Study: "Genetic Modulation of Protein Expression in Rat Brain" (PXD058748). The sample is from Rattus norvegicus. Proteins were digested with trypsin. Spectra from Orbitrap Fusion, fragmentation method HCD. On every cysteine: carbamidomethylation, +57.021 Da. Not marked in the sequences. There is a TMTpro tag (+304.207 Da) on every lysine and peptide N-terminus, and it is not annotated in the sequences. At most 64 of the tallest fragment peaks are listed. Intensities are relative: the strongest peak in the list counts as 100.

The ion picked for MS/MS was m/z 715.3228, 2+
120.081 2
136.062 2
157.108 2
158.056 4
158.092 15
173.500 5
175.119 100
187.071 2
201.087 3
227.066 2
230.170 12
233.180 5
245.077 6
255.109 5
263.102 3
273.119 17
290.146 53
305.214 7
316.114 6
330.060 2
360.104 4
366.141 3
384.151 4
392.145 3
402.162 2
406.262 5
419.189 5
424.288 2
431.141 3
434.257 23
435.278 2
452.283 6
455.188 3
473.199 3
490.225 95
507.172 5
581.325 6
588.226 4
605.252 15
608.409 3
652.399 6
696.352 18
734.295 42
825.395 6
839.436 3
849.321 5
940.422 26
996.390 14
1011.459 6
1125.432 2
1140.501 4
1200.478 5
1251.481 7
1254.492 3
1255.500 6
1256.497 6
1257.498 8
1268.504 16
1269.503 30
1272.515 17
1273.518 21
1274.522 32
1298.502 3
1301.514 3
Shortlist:
1. EFDEDAEDR, high
Chemical formula: C53[13C]7H89N13[15N]2O25
Precursor error: -1.3 ppm
Matched intensity: 70%
Bonds covered: 8 of 8
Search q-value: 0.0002
Observed mass: 1428.631 Da
Labelled peaks:
mz,ion
120.081,imm F
157.108,y1-H2O
158.092,y1-NH3
175.119,y1
187.071,internal-DA
201.087,internal-AE
227.066,internal-DE-H2O
245.077,internal-DE
263.102,internal-FD
273.119,y2-NH3
290.146,y2
305.214,whole tag
316.114,internal-EDA
360.104,internal-DED
392.145,internal-FDE
402.162,y3-NH3
406.262,a1
419.189,y3
431.141,internal-DEDA
434.257,b1
473.199,y4-NH3
490.225,y4
507.172,internal-FDED
581.325,b2
588.226,y5-NH3
605.252,y5
696.352,b3
734.295,y6
825.395,b4
849.321,y7
940.422,b5
996.390,y8
1011.459,b6
1140.501,b7